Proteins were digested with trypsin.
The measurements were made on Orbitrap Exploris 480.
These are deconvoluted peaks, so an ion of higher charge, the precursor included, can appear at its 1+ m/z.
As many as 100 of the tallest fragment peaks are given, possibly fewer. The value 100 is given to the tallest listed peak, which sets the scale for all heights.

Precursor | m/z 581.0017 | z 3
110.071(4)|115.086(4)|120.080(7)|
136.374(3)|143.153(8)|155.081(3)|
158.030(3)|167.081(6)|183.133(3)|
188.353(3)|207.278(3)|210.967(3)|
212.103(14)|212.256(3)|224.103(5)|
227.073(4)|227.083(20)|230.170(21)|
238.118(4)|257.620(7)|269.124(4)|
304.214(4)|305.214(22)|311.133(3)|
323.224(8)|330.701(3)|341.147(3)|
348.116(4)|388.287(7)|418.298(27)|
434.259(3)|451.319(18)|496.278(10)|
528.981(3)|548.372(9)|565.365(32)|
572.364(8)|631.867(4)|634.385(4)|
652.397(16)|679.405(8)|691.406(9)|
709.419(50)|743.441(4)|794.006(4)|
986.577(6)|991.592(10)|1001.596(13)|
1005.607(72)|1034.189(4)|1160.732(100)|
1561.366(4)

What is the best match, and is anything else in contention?
[TMTpro]-LFSGPNAANNK[TMTpro]
Chance of being right: 0.99

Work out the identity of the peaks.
{"y1": 451.319, "y3": 679.405, "b1": 418.298, "b2": 565.365, "b3": 652.397, "b4": 709.419, "b3-18": 634.385, "b4-18": 691.406, "int. GPN": 269.124, "immonium F": 120.080, "tag ion": 305.214}